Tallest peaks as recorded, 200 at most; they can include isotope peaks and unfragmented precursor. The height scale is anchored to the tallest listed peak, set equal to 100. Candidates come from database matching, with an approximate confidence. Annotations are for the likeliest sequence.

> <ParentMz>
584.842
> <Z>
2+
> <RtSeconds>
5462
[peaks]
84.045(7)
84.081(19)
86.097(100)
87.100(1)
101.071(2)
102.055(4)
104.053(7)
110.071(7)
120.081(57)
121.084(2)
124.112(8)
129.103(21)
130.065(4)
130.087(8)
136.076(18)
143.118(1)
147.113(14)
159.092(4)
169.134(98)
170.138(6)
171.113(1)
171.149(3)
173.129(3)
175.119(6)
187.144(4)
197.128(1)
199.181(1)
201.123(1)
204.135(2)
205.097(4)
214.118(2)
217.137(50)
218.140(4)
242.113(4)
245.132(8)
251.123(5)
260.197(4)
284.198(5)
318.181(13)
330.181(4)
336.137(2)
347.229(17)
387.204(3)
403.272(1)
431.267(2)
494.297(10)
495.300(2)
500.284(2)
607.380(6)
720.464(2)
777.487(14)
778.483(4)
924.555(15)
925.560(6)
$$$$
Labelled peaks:
y1: 147.113
y2: 260.197
y3: 347.229
y4: 494.297
y5: 607.380
y6: 720.464
y7: 777.487
y8: 924.555
b2: 245.132
y1-18: 129.103
y1-17: 130.087
a2: 217.137
int(GL-28): 143.118
int(GL): 171.113
int(SL-28): 173.129
int(SL): 201.123
int(FG): 205.097
int(GLL): 284.198
int(FGL): 318.181
int(MFG): 336.137
int(FGLL): 431.267
Imm-K-17: 84.081
Imm-L/I: 86.097
Imm-M: 104.053
Imm-F: 120.081
Imm-L/I iso1: 87.100
Imm-F iso1: 121.084
a2 iso1: 218.140
y4 iso1: 495.300
y7 iso1: 778.483
y8 iso1: 925.560
Ranking:
1) LMFGLLFSLK [confident, 99%]
Modified residues: none; Molecular formula: C58H93N11O12S; Calculated mass: 1167.6726 Da; Intensity explained: 67%; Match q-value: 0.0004; Taxon: Arabidopsis thaliana; Order taken from the database: L1-M2

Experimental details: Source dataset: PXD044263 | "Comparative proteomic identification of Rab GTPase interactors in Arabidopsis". The sample was taken from Arabidopsis thaliana. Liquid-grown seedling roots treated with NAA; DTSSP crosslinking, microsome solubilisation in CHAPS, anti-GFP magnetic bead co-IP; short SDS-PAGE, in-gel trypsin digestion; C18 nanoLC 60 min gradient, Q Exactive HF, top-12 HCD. Recorded for this sample: strain: Col-0; material: roots; treatment: naphthyl acetic acid; dose: 5 µM; time: 3 days after treatment (17 days growth); medium: 0.3x Murashige and Skoog, 1% sucrose, liquid; extract: anti-GFP co-immunoprecipitation of crosslinked microsomes. Digested with trypsin.